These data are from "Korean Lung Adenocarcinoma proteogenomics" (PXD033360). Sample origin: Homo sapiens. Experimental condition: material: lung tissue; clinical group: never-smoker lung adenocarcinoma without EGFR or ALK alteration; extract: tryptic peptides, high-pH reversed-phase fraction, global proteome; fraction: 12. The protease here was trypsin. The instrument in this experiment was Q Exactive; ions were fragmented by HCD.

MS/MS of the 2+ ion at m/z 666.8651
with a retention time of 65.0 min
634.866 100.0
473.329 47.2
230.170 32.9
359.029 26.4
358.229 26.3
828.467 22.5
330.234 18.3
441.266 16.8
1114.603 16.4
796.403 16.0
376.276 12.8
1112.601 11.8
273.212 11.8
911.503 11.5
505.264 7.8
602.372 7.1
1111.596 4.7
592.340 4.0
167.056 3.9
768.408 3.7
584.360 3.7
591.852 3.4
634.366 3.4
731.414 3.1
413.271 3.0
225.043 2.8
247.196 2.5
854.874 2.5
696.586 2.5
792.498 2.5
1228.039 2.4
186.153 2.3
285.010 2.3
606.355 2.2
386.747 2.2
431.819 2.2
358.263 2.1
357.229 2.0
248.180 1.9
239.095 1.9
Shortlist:
  (tmt)-QM(ox)PEEPK(tmt), very high
Modified residues: a TMT 6/10/11-plex tag on the N-terminus, oxidation on M2 and a TMT 6/10/11-plex tag on K7 | Monoisotopic mass: 1331.7161 Da | Cleavages seen: 6 of 6 | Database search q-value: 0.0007 | Neutral mass: 1331.716 Da
Fragment annotation: 230.170 tag ion; 330.234 a1+; 358.229 b1+; 358.263 y1-H2O+; 376.276 y1+; 441.266 b2-CH4SO+; 473.329 y2+; 505.264 b2+; 584.360 y3-H2O+; 602.372 y3+; 634.866 parent-CH4SO++; 731.414 y4+; 796.403 b5-CH4SO+; 828.467 y5+; 911.503 y6-CH4SO+